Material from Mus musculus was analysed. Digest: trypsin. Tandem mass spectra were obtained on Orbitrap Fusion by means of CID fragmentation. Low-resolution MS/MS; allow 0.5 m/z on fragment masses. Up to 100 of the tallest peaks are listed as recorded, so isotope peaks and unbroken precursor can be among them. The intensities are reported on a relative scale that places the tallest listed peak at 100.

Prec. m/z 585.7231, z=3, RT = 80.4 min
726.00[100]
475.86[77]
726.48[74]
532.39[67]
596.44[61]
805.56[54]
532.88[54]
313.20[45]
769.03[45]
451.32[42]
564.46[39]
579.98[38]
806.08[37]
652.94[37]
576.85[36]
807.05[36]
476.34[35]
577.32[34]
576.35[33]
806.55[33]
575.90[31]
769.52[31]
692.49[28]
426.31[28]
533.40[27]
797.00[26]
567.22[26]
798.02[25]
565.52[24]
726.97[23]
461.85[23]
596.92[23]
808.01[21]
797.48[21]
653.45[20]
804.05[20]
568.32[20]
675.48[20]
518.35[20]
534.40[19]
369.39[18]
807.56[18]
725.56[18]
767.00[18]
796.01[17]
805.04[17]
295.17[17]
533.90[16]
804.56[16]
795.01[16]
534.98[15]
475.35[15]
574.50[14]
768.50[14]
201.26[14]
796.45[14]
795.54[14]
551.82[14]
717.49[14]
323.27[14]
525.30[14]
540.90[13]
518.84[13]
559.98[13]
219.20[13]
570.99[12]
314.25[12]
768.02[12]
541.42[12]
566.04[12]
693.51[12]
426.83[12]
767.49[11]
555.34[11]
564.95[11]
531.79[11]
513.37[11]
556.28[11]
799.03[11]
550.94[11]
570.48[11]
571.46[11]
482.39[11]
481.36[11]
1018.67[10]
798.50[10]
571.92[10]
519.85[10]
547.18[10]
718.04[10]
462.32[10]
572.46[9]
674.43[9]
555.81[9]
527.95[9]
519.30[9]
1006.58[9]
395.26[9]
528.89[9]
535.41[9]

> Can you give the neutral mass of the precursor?
The m/z less the proton mass (1.00728), all multiplied by 3, is 1754.147 Da.

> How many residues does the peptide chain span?
7 residues.

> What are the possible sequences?
(itraq8)-K(itraq8)NVLQLK(itraq8)
Est. probability: 0.98

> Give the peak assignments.
451.32 = y1 +K(itraq8) | 564.46 = y2 +L | 692.49 = y3 +Q | 805.56 = y4 +L | 1018.67 = y6 +NV | 369.39 = b1^2+ +(itraq8)-K(itraq8) | 475.86 = b3^2+ +NV | 532.39 = b4^2+ +L | 596.44 = b5^2+ +Q | 652.94 = b6^2+ +L | 579.98 = parent-H2O^3+ | 693.51 = y3 iso1

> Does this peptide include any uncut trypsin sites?
1 altogether: after K1.

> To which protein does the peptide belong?
Myocardin related transcription factor A (Mrtfa, A0A5F8MQ33), residues 79 to 85.

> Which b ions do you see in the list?
b1, b3, b4, b5 and b6.